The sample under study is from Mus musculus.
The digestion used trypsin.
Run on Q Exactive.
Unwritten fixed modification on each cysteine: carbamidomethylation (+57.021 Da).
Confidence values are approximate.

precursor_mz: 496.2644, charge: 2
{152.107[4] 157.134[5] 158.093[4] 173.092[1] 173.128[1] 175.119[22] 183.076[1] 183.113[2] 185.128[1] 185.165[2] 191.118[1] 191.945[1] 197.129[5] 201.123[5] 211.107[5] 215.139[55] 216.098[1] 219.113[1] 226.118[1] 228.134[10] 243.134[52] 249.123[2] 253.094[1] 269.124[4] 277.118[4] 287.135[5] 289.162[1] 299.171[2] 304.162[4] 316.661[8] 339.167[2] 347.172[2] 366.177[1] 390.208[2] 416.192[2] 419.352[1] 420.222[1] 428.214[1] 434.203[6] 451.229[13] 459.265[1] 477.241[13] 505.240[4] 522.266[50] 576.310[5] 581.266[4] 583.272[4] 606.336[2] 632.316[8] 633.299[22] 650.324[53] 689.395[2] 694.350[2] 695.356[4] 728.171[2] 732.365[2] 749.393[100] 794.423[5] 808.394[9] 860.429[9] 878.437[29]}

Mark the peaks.
158.093	y(1)-NH3
175.119	y(1)
191.118	AF-CO internal
215.139	a(2)
219.113	AF internal
228.134	VQ internal
243.134	b(2)
249.123	FE-CO internal
277.118	FE internal
287.135	y(2)-NH3
299.171	VQA internal
304.162	y(2)
316.661	y(5)-H2O(2+)
347.172	QAF internal
428.214	EVQA internal
434.203	y(3)-NH3
451.229	y(3)
505.240	y(4)-NH3
522.266	y(4)
632.316	y(5)-H2O
633.299	y(5)-NH3
650.324	y(5)
732.365	y(6)-NH3
749.393	y(6)
860.429	y(7)-H2O
878.437	y(7)

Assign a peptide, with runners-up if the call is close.
LEVQAFER (confidence 99%)

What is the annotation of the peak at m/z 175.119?
m/z 175.119 is y(1): the last residue (R), charge 1+.

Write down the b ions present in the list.
b2.

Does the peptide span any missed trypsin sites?
No.

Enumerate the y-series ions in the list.
y1, y2, y3, y4, y5, y6 and y7.